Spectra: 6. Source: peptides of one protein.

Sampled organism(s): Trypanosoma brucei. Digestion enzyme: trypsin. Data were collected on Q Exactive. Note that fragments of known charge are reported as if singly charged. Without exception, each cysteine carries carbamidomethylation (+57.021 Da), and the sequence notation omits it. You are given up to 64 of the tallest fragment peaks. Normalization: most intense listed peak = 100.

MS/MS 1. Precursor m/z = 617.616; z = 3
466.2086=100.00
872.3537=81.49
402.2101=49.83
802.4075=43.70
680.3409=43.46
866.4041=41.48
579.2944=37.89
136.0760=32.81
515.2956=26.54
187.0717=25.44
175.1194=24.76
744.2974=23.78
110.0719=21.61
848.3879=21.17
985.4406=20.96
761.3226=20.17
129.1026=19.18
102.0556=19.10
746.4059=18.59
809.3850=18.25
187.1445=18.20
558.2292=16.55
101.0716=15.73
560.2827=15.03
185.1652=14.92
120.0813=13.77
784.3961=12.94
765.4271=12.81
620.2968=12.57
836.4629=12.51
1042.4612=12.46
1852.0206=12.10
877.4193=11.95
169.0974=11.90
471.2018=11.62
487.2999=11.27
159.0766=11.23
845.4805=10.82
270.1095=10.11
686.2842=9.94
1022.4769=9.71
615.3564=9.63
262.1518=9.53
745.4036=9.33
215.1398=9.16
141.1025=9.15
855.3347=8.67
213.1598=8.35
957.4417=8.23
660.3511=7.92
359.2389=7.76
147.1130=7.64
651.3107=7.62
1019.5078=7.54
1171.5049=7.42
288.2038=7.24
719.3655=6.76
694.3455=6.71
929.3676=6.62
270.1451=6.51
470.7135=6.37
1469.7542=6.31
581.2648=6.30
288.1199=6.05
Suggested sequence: GEFHSGEQLGETLGM(+15.99)SR [99%]
Assigned peaks:
mz,ion
175.1194,y1
262.1518,y2
466.2086,y4
579.2944,y5
680.3409,y6
809.3850,y7
866.4041,y8
187.0717,b2
471.2018,b4
558.2292,b5
744.2974,b7
872.3537,b8
985.4406,b9
1042.4612,b10
1171.5049,b11
402.2101,y4-CH4SO
515.2956,y5-CH4SO
802.4075,y8-CH4SO
848.3879,y8-H2O
855.3347,b8-NH3
159.0766,a2
957.4417,a9
187.1445,int(TL-CO)
215.1398,int(TL)
270.1095,int(GET-H2O)
288.1199,int(GET)
101.0716,Q immonium
102.0556,E immonium
110.0719,H immonium
120.0813,F immonium

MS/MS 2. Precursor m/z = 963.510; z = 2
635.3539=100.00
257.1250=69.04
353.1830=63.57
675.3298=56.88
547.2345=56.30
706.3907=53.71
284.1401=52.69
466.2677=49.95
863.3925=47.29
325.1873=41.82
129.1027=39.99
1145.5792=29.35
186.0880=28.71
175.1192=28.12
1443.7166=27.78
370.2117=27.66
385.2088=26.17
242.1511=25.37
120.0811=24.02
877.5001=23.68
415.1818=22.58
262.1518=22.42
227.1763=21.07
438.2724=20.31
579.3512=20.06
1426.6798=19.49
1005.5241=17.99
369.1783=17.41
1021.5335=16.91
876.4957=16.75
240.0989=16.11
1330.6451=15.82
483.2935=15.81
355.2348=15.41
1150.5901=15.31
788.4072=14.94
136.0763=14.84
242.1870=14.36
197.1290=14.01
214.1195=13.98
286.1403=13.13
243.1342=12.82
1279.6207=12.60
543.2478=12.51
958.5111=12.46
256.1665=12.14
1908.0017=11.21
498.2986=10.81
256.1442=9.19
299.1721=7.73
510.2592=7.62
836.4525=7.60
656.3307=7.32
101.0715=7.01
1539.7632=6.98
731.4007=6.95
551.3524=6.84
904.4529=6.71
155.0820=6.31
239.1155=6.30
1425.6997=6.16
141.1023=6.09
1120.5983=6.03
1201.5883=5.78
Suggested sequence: QGALLLEQDGIIKPWMGG [99%]
Assigned peaks:
mz,ion
547.2345,y5
675.3298,y6
788.4072,y7
958.5111,y9
1201.5883,y11
1330.6451,y12
1443.7166,y13
186.0880,b2
257.1250,b3
370.2117,b4
483.2935,b5
1425.6997,y13-H2O
239.1155,b3-H2O
240.0989,b3-NH3
353.1830,b4-NH3
466.2677,b5-NH3
579.3512,b6-NH3
836.4525,b8-NH3
1120.5983,b11-H2O
101.0715,a1
242.1511,int(GAL)
286.1403,int(DGI)
355.2348,int(GALL)
415.1818,int(PWM)

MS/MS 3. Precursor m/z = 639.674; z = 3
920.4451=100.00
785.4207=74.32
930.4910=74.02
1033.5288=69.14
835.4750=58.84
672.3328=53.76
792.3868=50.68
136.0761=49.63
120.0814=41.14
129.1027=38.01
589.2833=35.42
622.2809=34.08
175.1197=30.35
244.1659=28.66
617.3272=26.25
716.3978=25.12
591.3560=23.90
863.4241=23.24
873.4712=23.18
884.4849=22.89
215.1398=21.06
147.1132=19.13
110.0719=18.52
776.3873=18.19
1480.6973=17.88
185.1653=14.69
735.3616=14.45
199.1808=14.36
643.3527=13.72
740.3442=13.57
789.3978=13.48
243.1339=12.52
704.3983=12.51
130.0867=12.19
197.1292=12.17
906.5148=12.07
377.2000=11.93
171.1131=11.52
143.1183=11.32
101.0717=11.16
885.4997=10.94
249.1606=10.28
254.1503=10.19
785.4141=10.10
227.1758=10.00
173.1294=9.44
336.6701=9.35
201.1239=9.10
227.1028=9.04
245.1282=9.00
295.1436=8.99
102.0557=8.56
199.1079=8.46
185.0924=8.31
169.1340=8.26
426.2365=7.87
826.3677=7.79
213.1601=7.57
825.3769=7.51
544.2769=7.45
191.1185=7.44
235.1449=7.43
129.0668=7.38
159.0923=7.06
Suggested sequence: KTGDAAQIVIGAGINMAMR [99%]
Assigned peaks:
mz,ion
175.1197,y1
377.2000,y3
622.2809,y5
735.3616,y6
792.3868,y7
863.4241,y8
920.4451,y9
1033.5288,y10
544.2769,b6
672.3328,b7
336.6701,b7++
785.4141,b8
884.4849,b9
101.0717,Q immonium

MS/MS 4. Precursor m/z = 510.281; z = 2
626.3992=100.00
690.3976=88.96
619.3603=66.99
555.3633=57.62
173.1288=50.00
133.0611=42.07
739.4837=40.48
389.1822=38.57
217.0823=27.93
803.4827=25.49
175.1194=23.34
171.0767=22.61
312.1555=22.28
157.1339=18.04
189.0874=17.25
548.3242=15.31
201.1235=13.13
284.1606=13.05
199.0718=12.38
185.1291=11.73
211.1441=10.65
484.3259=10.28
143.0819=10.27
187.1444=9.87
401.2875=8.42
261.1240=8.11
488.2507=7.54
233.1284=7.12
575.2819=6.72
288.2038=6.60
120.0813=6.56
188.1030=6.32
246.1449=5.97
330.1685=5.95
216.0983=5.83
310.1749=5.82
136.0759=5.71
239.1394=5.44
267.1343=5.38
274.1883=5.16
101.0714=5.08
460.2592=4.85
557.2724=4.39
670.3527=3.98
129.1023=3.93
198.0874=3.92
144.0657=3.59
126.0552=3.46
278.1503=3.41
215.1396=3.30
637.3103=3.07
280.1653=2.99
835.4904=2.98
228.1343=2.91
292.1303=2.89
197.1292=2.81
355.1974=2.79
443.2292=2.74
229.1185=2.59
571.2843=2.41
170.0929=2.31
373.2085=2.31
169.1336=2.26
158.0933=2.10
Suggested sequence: N(+0.98)TLAAM(+15.99)LIR [98%]
Assigned peaks:
mz,ion
175.1194,y1
288.2038,y2
401.2875,y3
548.3242,y4
619.3603,y5
690.3976,y6
803.4827,y7
217.0823,b2
330.1685,b3
158.0933,y1-NH3
484.3259,y4-CH4SO
555.3633,y5-CH4SO
626.3992,y6-CH4SO
739.4837,y7-CH4SO
199.0718,b2-H2O
312.1555,b3-H2O
189.0874,a2

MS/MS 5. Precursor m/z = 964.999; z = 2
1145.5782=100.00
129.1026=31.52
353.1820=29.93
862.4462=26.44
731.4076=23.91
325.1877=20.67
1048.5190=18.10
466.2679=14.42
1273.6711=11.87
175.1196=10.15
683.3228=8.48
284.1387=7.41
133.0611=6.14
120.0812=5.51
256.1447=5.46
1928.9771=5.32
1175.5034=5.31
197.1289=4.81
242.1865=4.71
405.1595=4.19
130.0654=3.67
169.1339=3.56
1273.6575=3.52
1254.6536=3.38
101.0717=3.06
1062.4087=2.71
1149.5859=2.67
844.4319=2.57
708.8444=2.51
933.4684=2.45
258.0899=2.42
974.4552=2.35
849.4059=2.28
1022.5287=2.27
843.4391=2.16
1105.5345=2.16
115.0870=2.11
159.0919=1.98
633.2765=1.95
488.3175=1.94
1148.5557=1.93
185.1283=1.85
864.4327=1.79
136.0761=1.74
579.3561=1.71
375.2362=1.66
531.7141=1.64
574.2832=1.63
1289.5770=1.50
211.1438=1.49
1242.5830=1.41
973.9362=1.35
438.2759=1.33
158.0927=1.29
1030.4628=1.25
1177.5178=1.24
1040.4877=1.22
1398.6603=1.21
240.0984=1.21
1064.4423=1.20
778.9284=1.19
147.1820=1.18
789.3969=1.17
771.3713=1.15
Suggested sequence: EQDGIIKPWMGGEISLR [99%]
Assigned peaks:
mz,ion
175.1196,y1
375.2362,y3
488.3175,y4
731.4076,y7
862.4462,y8
1048.5190,y9
1145.5782,y10
1273.6711,y11
778.9284,y14++
158.0927,y1-NH3
844.4319,y8-H2O
240.0984,b2-H2O
864.4327,b8-NH3
242.1865,int(IK)
256.1447,int(PW-CO)
284.1387,int(PW)
101.0717,Q immonium
159.0919,W immonium

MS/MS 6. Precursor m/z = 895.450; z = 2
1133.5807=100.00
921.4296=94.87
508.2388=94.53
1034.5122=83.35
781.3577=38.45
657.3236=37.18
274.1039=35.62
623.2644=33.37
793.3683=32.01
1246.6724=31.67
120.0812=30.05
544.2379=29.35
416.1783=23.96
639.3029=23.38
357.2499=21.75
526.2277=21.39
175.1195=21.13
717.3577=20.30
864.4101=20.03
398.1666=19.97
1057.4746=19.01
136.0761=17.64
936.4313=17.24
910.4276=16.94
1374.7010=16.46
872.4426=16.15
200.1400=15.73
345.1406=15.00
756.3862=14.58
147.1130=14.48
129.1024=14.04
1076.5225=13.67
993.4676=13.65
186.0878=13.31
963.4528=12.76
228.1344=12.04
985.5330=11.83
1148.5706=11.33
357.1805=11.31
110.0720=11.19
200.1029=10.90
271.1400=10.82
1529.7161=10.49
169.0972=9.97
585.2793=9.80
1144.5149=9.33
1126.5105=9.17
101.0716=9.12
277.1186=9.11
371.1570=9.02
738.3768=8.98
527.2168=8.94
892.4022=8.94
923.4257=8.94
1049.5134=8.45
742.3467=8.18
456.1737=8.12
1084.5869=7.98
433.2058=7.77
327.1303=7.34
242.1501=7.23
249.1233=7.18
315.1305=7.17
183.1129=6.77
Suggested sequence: TGDAAQIVIGAGIN(+0.98)MAMR [99%]
Assigned peaks:
mz,ion
175.1195,y1
508.2388,y4
623.2644,y5
793.3683,y7
864.4101,y8
921.4296,y9
1034.5122,y10
1133.5807,y11
1246.6724,y12
274.1039,b3
345.1406,b4
416.1783,b5
544.2379,b6
657.3236,b7
756.3862,b8
327.1303,b4-H2O
398.1666,b5-H2O
526.2277,b6-H2O
527.2168,b6-NH3
738.3768,b8-H2O
186.0878,int(GAG)
200.1029,int(AQ)
242.1501,int(QI)
271.1400,int(AAQ)
315.1305,int(GDAA)
357.1805,int(AGIN(+0.98))
101.0716,Q immonium

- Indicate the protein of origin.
  Bifunctional ligase/repressor BirA (birA, P06709, Escherichia coli).

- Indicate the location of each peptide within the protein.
  GEFHSGEQLGETLGMSR (17-33), KTGDAAQIVIGAGINMAMR (194-212), TGDAAQIVIGAGINMAMR (195-212), NTLAAMLIR (236-244), QGALLLEQDGIIKPWMGG (295-312), EQDGIIKPWMGGEISLR (301-317).

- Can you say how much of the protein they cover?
  Coverage: 68 of 321 residues, 21%.